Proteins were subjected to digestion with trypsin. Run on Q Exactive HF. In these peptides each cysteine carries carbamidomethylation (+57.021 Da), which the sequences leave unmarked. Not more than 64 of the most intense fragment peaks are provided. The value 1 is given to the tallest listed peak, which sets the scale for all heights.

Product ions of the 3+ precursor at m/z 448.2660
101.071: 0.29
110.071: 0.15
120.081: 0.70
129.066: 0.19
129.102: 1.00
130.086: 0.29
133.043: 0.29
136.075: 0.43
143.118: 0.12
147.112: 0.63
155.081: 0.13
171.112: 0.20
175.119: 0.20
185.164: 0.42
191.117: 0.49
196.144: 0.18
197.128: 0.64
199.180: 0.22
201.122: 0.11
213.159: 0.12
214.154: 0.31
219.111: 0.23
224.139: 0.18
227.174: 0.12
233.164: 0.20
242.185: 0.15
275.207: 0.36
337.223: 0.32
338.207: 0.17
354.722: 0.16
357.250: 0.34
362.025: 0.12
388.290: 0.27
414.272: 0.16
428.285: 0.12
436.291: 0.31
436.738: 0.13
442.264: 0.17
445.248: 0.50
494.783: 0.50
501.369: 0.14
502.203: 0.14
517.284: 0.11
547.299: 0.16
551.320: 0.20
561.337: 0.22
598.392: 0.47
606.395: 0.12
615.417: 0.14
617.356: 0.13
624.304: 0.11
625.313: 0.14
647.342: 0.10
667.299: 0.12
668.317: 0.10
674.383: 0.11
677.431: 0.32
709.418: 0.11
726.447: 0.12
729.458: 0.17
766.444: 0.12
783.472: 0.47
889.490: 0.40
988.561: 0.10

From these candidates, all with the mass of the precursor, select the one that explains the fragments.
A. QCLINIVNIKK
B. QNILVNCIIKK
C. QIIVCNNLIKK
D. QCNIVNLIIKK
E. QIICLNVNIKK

Pick C, QIIVCNNLIKK.

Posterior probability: 0.99
Peak annotations: 129.102 is y1-H2O; 147.112 is y1; 494.783 is y8^2+; 445.248 is y7^2+; 598.392 is y5-NH3; 889.490 is y7; 275.207 is y2; 337.223 is b3-H2O; 214.154 is a2; 436.291 is b4-H2O; 133.043 is imm(C(cam)); 101.071 is a1; 130.086 is y1-NH3; 388.290 is y3; 551.320 is y9^2+; 224.139 is b2-H2O; 729.458 is y6; 338.207 is b3-NH3; 442.264 is prec-H2O^3+; 501.369 is y4; 502.203 is int CNNL; 615.417 is y5; 436.738 is y7-NH3^2+; 988.561 is y8
Likely co-fragmented peptide: LGQGLAPIK (2+), giving 171.112 is b2; 357.250 is y3; 428.285 is y4; 726.447 is y7; 783.472 is y8